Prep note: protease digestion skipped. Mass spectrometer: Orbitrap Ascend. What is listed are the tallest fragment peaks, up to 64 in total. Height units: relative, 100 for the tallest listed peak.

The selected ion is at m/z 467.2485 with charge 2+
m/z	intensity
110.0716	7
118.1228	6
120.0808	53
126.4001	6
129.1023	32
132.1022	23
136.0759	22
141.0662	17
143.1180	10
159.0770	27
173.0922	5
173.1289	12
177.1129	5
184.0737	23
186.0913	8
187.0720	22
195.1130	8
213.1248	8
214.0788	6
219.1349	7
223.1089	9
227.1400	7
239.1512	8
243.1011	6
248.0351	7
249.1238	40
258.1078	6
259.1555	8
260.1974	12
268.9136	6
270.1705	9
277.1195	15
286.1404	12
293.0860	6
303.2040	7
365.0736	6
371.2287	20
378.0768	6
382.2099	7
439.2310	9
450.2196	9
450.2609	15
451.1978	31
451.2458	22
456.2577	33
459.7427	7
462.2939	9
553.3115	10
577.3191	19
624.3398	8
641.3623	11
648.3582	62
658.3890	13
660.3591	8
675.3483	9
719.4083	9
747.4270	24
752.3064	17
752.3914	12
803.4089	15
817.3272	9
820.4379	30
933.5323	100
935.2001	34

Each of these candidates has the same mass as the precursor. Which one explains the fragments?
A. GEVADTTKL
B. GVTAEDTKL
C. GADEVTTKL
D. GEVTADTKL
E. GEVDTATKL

Option: A; peptide: GEVADTTKL.

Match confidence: confident
Peak annotations:
y_1 132.1022
a_2 159.0770
b_2 187.0720
y_2 260.1974
b_3 286.1404
y_4 462.2939
y_5 577.3191
y_6 648.3582
y_7 747.4270